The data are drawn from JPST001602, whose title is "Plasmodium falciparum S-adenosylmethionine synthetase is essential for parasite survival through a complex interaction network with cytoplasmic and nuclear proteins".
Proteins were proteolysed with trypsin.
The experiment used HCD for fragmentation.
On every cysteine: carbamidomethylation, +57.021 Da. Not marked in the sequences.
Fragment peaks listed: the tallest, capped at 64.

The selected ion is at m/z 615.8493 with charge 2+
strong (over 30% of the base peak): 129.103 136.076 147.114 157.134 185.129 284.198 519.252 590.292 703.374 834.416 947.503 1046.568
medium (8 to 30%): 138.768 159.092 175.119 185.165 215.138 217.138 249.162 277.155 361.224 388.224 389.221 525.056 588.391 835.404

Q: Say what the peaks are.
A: [(175.119, "y1"), (519.252, "y5"), (590.292, "y6"), (703.374, "y7"), (834.416, "y8"), (947.503, "y9"), (1046.568, "y10"), (185.129, "b2"), (284.198, "b3"), (157.134, "a2")]

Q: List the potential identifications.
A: AIVLMLAGGTER
Estimated confidence: 0.99